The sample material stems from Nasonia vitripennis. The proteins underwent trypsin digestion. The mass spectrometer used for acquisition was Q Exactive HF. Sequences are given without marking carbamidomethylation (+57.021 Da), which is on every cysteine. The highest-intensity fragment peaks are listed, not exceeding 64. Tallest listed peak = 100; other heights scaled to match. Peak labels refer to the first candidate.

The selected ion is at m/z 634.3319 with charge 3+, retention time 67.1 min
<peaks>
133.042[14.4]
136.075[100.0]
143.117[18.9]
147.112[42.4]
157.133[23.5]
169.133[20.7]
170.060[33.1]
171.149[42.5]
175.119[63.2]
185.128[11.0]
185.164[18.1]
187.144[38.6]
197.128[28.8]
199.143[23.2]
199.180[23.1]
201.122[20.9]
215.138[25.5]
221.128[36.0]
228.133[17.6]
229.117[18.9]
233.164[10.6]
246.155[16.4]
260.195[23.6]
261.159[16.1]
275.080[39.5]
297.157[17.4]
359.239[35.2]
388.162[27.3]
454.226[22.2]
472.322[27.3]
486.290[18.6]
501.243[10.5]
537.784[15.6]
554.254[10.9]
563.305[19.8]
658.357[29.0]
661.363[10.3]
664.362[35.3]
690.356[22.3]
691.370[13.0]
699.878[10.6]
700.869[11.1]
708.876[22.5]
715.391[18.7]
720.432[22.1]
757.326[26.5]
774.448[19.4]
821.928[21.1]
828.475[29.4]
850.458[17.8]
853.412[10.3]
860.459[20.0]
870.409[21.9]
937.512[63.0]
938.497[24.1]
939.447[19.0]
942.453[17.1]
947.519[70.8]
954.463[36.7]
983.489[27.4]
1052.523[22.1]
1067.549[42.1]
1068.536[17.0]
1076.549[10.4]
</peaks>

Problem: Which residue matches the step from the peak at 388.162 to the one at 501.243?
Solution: Gap of 113.081 observed, consistent with residue mass 113.084 for leucine or isoleucine (L/I).

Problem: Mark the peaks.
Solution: 175.119 is y_1 +R, 563.305 is y_5, 664.362 is y_6 +T, 850.458 is y_8 +SV, 947.519 is y_9 +P, 1076.549 is y_10 +E, 700.869 is y_13²⁺ +PVQ, 275.080 is b_3 +GGC, 388.162 is b_4 +I, 501.243 is b_5 +I, 954.463 is b_9, 454.226 is int(PVQE), 133.042 is immonium C(cam)

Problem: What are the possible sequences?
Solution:
#1 GGCIIPVQEPSVTTSLSR: 0.99
Likely co-fragmented peptide: RVYEILYHLTQPEIK, 3+, precursor 634.69. Ions: 147.112 is y_1, 260.195 is y_2, 486.290 is y_4, 661.363 is b_5, 715.391 is y_6, 774.448 is b_6, 828.475 is y_7, 937.512 is b_7